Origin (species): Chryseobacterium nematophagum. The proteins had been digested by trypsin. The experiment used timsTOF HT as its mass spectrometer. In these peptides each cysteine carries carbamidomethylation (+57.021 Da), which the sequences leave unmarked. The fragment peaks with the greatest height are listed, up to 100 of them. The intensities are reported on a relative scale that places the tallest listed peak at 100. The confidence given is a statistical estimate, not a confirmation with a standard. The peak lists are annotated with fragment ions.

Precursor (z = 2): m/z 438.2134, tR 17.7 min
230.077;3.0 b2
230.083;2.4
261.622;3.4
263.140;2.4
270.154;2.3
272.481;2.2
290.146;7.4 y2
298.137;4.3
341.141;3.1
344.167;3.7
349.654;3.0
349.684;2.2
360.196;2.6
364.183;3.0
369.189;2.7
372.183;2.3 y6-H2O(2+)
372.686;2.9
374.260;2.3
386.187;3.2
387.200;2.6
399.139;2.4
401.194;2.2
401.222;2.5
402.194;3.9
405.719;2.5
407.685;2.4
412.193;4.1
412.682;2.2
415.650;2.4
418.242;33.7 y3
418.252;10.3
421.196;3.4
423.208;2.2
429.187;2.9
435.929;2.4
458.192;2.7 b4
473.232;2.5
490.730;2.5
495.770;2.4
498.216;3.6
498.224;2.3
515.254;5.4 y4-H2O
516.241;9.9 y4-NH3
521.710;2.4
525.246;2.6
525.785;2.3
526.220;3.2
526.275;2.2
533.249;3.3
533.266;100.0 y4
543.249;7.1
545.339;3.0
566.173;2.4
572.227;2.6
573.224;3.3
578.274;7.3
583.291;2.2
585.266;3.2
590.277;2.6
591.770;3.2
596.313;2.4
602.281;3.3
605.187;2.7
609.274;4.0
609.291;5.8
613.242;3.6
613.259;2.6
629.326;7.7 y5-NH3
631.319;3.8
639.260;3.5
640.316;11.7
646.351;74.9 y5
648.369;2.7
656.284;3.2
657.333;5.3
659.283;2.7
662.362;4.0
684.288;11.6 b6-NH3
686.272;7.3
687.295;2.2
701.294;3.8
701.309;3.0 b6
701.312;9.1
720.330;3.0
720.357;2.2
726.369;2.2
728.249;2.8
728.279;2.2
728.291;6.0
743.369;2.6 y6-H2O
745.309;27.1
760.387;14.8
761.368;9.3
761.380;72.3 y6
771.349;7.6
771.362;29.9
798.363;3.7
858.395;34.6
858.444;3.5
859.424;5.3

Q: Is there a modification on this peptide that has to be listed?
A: Nope.

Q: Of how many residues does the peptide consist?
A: A total of 7 residues.

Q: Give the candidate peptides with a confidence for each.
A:
1. NDIDKDR | 0.99

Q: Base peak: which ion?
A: mz=533.266; ion=y4; description=the last 4 residues (DKDR), charge 1+

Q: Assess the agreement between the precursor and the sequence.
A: The m/z should be 438.2145 in theory, so the error is -2.5 ppm.

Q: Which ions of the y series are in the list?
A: y2, y3, y4, y5 and y6.